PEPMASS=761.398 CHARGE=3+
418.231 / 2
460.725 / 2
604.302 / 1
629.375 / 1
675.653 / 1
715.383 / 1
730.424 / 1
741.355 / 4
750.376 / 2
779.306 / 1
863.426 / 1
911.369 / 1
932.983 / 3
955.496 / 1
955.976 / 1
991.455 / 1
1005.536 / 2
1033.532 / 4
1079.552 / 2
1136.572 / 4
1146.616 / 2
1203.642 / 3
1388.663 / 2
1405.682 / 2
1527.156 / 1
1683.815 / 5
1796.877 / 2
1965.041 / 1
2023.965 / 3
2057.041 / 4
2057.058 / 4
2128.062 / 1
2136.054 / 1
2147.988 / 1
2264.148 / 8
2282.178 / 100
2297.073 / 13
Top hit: [Delta:H(2)C(2)]-KAEEEHLGILGPQLHADVGDK
Posterior probability: 80%
Observed mass: 2281.172 Da
Matched peaks:
m/z 418.23: y4
m/z 604.30: y6
m/z 741.36: y7
m/z 1079.55: y10
m/z 1136.57: y11
m/z 2057.04: y19
m/z 2128.06: y20
m/z 863.43: b7
m/z 460.73: b8^2
m/z 1033.53: b9
m/z 1146.62: b10
m/z 1203.64: b11
m/z 932.98: b17^2
m/z 2136.05: b20
m/z 955.50: y18-18^2
m/z 955.98: y18-17^2
m/z 1005.54: a9
m/z 2282.18: parent

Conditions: Derived from Homo sapiens. Digestion protease: trypsin. Instrument | timsTOF Pro. These are deconvoluted peaks, so an ion of higher charge, the precursor included, can appear at its 1+ m/z.